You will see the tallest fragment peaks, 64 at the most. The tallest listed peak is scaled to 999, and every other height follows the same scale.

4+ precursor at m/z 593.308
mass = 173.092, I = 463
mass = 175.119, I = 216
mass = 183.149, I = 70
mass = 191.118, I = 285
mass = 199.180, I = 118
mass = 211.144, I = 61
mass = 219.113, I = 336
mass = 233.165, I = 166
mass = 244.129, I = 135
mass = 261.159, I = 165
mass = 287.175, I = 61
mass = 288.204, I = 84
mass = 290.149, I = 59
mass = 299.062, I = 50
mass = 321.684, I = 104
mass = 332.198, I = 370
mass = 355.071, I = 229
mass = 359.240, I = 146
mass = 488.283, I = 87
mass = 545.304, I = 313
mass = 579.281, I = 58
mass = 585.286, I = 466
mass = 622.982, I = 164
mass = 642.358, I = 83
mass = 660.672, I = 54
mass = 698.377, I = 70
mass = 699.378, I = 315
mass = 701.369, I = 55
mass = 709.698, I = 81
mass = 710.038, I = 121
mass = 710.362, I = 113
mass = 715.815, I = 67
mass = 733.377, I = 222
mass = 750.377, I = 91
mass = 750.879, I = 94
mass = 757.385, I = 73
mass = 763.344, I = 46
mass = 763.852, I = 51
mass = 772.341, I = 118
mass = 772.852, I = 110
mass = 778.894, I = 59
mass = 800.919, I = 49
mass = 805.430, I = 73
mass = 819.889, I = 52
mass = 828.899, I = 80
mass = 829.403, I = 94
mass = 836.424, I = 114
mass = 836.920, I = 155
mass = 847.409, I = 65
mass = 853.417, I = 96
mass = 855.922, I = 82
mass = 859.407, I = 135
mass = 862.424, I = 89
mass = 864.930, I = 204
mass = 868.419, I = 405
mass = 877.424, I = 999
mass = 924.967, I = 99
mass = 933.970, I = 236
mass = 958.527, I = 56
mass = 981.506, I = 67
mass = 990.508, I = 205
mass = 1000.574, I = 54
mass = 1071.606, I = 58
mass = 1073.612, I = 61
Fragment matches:
175.119,y1 +R
288.204,y2 +L
359.240,y3 +A
488.283,y4 +E
545.304,y5 +G
642.358,y6 +P
321.684,y6++
699.378,y7 +G
715.815,y13++
828.899,y15++ +IL
877.424,y16++ +P
933.970,y17++ +L
990.508,y18++ +L
173.092,b2 +TA
244.129,b3 +A
763.344,y14-H2O++
819.889,y15-H2O++
868.419,y16-H2O++
924.967,y17-H2O++
981.506,y18-H2O++
183.149,int LP-CO
191.118,int AF-CO
211.144,int LP
219.113,int AF
233.165,int FL-CO
261.159,int FL
290.149,int AAF
332.198,int AFL
763.852,y14-H2O++ isotope
829.403,y15++ isotope
Peptide matches:
1. TAAFLLPILSQIYSDGPGEALR with a calcium ion in place of two protons (+37.947 Da); the site is not settled (probable)
Protein's organism: Homo sapiens
Neutral mass: 2369.203 Da

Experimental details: Source species: Homo sapiens. Digestion: trypsin. Measured on Q Exactive HF (HCD).